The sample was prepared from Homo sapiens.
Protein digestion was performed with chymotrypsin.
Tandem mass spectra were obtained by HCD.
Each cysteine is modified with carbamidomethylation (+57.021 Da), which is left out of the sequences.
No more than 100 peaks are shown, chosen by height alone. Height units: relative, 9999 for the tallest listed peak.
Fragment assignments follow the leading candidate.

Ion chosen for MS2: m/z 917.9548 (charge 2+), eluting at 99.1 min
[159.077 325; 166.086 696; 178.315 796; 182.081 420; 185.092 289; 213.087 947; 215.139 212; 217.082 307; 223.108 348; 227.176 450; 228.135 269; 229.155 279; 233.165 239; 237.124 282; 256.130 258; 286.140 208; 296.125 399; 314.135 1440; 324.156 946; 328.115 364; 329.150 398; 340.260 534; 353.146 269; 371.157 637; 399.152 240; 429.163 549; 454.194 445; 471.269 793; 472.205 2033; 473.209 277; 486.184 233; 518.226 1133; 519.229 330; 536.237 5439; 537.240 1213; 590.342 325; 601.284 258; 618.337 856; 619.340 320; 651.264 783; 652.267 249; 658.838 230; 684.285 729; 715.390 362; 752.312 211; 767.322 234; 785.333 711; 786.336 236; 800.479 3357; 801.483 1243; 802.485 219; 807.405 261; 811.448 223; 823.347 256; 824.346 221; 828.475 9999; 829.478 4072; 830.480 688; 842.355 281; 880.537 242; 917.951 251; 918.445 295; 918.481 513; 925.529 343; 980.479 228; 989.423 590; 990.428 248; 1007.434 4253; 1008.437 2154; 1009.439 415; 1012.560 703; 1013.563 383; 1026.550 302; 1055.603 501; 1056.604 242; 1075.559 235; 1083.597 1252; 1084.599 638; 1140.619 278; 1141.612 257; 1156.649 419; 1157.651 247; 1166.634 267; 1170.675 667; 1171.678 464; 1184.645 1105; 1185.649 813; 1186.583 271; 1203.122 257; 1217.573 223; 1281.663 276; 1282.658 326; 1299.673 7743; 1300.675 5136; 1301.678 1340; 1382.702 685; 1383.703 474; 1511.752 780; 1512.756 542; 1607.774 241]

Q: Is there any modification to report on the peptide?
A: The answer is no.

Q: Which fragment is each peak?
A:
159.077  SA internal
166.086  y1
185.092  PS internal
213.087  DP internal
217.082  TD internal
223.108  y2
228.135  b2
256.130  PSA internal
296.125  TDP-H2O internal
314.135  TDP internal
324.156  y3
328.115  DPD internal
371.157  PDTG internal
429.163  TDPD internal
471.269  b4
472.205  PSATD internal
473.209  PSATD internal isotope
518.226  y5-H2O
519.229  y5-H2O isotope
536.237  y5
537.240  y5 isotope
590.342  a5
618.337  b5
619.340  b5 isotope
651.264  y6
652.267  y6 isotope
715.390  b6
752.312  y7
800.479  a7
801.483  a7 isotope
802.485  a7 2nd isotope
811.448  b7-NH3
823.347  y8
824.346  y8 isotope
828.475  b7
829.478  b7 isotope
830.480  b7 2nd isotope
917.951  precursor^2+
925.529  b8
989.423  y10-H2O
990.428  y10-H2O isotope
1007.434  y10
1008.437  y10 isotope
1009.439  y10 2nd isotope
1012.560  b9
1013.563  b9 isotope
1055.603  a10
1056.604  a10 isotope
1083.597  b10
1084.599  b10 isotope
1156.649  a11
1157.651  a11 isotope
1166.634  b11-H2O
1184.645  b11
1185.649  b11 isotope
1217.573  y12
1281.663  b12-H2O
1282.658  b12-H2O isotope
1299.673  b12
1300.675  b12 isotope
1301.678  b12 2nd isotope
1511.752  b14
1512.756  b14 isotope
1607.774  y15

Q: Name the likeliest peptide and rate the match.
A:
#1 INSRFPIPSATDPDTGF - 0.99

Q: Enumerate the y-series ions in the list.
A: y1, y2, y3, y5, y6, y7, y8, y10, y12 and y15.

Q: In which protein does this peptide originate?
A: Protocadherin-9 (PCDH9, Q9HC56), residues 157 to 173.

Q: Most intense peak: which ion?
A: The ion observed at m/z 828.475 is b7. It represents the first 7 residues (INSRFPI), charge 1+.